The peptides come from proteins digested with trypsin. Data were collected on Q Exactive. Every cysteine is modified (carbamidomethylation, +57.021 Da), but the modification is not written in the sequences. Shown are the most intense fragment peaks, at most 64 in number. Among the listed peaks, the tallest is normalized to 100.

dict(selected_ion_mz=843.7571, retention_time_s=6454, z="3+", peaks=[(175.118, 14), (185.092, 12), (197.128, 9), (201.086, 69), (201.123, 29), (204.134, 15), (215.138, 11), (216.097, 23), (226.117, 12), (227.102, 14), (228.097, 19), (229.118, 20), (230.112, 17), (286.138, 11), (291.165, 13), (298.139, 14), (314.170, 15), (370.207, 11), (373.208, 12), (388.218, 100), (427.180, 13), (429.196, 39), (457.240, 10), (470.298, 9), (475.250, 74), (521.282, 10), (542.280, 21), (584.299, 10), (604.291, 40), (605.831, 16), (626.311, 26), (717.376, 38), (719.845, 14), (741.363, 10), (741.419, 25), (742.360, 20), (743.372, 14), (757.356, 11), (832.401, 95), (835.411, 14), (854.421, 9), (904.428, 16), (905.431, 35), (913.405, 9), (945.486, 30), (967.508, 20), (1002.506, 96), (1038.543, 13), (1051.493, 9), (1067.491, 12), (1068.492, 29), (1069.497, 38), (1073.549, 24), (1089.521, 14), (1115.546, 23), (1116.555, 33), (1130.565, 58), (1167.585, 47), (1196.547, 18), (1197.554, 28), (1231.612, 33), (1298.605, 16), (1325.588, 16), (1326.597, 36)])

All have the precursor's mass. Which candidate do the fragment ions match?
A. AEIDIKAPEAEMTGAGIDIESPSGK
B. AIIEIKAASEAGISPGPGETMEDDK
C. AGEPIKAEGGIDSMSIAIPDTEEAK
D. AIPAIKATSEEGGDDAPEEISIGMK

Candidate A.

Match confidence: strong, 90%
Ions assigned: y4 (388.218); y10 (1002.506); y8 (832.401); y5 (475.250); b2 (201.086); y12 (1130.565); b11 (1167.585); y6 (604.291); b4 (429.196); y7 (717.376); y13 (1231.612); y9 (945.486); int(ID-CO) (201.123); b7 (741.419); y11 (1073.549); b5 (542.280); b9 (967.508); int(ID) (229.118); int(TGA) (230.112); y2 (204.134); b3 (314.170); int(PE) (227.102); int(APE) (298.139); b14-H2O 2+ (719.845); y3 (291.165); int(PEAE) (427.180); b10 (1038.543); int(SP) (185.092); y4-H2O (370.207); int(GID) (286.138); b11 2+ (584.299); y5-H2O (457.240); int(IDIK) (470.298)